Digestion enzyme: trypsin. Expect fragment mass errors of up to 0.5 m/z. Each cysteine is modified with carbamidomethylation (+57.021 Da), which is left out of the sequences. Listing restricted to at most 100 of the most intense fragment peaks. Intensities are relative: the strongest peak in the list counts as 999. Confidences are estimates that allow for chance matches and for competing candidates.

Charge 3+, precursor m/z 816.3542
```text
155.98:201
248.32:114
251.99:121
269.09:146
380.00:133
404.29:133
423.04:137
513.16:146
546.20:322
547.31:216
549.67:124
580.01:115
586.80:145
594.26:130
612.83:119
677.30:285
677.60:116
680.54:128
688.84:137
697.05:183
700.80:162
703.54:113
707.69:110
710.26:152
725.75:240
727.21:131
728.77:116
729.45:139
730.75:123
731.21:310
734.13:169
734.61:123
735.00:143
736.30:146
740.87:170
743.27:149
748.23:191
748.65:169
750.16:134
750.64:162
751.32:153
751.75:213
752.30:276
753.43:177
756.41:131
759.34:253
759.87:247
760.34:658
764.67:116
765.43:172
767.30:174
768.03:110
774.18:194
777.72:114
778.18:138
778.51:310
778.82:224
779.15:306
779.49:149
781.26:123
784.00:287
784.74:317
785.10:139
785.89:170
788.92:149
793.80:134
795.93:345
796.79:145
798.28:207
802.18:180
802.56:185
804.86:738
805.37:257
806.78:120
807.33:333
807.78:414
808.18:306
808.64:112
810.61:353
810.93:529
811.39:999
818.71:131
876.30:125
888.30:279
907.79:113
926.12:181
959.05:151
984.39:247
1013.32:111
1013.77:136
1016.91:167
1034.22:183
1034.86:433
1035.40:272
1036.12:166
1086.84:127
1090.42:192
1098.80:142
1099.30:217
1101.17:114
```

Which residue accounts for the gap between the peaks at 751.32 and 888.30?
The peaks are 136.98 apart, matching histidine (H) with residue mass 137.06.

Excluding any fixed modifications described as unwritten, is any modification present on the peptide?
No, none to report.

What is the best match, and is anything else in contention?
GGHQTSESCRGAGHHHTLDSCR - 95%

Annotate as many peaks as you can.
251.99 = b3, 380.00 = b4, 751.32 = y6, 752.30 = y13^2, 778.51 = y20^3, 810.61 = parent-18^3, 888.30 = y7, 1013.32 = b19^2, 1034.86 = y18^2

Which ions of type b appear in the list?
b3, b4 and b19.

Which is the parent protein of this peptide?
Desmocollin-2 (DSC2, Q02487), residues 789 to 810.

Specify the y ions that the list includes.
y6, y7, y13, y18 and y20.